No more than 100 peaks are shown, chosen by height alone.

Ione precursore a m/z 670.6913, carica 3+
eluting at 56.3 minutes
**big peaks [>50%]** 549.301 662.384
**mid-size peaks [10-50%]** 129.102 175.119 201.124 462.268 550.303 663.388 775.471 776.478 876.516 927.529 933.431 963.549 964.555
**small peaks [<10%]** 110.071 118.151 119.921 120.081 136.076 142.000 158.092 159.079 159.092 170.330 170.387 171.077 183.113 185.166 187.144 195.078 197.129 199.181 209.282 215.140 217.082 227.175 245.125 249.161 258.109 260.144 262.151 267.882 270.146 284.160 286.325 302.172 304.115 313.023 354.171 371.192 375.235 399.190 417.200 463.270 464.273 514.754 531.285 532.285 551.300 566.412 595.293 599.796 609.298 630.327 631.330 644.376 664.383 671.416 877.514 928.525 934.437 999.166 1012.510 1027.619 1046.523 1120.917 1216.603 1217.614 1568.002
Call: MKQELSSELSTLLSSLSR with an M+1 precursor
Confidence: fairly confident
Share of listed intensity explained: 79% | Source protein: Nucleoporin NUP188 (NUP188, Q5SRE5) | Position in protein: 1683-1700 | Taxon: Homo sapiens
Identified fragments: y1-NH3 158.092; y1 175.119; LS-H2O internal 183.113; TL-CO internal 187.144; TL-H2O internal 197.129; LL-CO internal 199.181; LS internal 201.124; TL internal 215.140; SE internal 217.082; LL internal 227.175; y2-NH3 245.125; QE internal 258.109; b2 260.144; y2 262.151; LST-H2O internal 284.160; LST internal 302.172; SSE internal 304.115; QEL internal 371.192; y3 375.235; ELSS internal 417.200; y4 462.268; y4+i 463.270; b9-H2O(2+) 514.754; y5-H2O 531.285; y5-H2O+i 532.285; y5 549.301; y5+i 550.303; b5 630.327; b5+i 631.330; y6-H2O 644.376; y6 662.384; y6+i 663.388; y7 775.471; y7+i 776.478; y8 876.516; y8+i 877.514; b8 933.431; b8+i 934.437; y9 963.549; y9+i 964.555; b9 1046.523

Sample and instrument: The sample under study is from Homo sapiens. The sample was digested using trypsin. Spectra were acquired by HCD fragmentation.